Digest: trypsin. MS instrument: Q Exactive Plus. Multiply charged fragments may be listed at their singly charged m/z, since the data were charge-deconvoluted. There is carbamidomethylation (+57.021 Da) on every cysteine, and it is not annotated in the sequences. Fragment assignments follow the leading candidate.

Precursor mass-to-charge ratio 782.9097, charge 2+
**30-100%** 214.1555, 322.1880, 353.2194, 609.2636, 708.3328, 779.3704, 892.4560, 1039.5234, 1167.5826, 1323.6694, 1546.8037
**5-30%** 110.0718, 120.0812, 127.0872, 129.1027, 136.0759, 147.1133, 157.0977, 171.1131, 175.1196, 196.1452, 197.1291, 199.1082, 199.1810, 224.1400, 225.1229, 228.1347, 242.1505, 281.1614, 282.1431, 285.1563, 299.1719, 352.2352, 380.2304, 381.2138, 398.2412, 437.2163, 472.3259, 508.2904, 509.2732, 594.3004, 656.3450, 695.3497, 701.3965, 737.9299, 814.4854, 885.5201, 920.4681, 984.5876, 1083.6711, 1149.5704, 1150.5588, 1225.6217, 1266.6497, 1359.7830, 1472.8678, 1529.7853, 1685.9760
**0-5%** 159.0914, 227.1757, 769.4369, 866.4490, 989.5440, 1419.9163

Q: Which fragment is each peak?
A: 120.0812: Imm-F; 129.1027: GV-28 internal; 157.0977: GV internal; 171.1131: LG internal; 175.1196: y1; 214.1555: a2; 224.1400: b2-18; 225.1229: b2-17; 228.1347: VQ internal; 242.1505: b2; 281.1614: b3-18; 282.1431: b3-17; 285.1563: GVQ internal; 299.1719: b3; 322.1880: y2; 380.2304: b4-18; 381.2138: b4-17; 398.2412: b4; 437.2163: y3; 508.2904: b5-18; 509.2732: b5-17; 609.2636: y5; 656.3450: b6-17; 708.3328: y6; 779.3704: y7; 892.4560: y8; 1039.5234: y9; 1149.5704: y10-18; 1150.5588: y10-17; 1167.5826: y10; 1225.6217: b12-18; 1266.6497: y11; 1323.6694: y12

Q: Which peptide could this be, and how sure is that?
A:
#1 QLGVQFLAVGDDFR (confidence 0.99)

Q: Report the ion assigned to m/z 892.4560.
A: You are looking at y8 at m/z 892.4560, which corresponds to the last 8 residues (LAVGDDFR), charge 1+.

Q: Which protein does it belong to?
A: Riboflavin biosynthesis protein (TUM16652_21940, A0ABD0BQ20), residues 114 to 127.